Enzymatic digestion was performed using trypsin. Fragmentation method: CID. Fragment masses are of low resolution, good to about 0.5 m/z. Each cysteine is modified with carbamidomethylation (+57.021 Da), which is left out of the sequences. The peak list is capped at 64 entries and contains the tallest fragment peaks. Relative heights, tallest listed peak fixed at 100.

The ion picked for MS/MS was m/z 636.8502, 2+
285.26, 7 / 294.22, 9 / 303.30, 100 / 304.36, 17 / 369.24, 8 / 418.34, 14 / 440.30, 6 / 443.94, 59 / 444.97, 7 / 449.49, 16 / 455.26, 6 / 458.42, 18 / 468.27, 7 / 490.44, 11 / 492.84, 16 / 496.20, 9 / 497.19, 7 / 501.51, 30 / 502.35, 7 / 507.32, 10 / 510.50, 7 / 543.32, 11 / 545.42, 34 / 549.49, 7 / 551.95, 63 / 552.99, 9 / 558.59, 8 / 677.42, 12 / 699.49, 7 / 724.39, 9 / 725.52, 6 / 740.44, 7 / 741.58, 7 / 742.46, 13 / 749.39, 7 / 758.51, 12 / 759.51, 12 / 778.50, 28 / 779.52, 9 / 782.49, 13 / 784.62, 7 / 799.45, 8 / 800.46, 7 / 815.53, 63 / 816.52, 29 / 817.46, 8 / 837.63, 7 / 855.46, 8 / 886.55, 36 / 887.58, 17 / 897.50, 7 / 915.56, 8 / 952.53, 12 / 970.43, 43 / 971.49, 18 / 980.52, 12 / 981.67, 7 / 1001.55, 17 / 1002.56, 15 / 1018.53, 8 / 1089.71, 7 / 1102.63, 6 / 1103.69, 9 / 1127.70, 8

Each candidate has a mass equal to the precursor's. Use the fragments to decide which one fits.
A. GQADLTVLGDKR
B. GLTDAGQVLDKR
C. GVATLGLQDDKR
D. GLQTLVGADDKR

Select B (GLTDAGQVLDKR). In terms of matched b and y ions, the counts are 5 for A, 15 for B, 7 for C and 8 for D.

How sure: confident
Ions assigned:
303.30 y2
418.34 y3
758.51 y6
815.53 y7
886.55 y8
443.94 y8++
1001.55 y9
501.51 y9++
1102.63 y10
551.95 y10++
458.42 b5
742.46 b8
855.46 b9
970.43 b10
285.26 y2-H2O
740.44 y6-H2O
741.58 y6-NH3
369.24 b4-H2O
440.30 b5-H2O
724.39 b8-H2O
837.63 b9-H2O
952.53 b10-H2O
816.52 y7 13C
887.58 y8 13C
971.49 b10 13C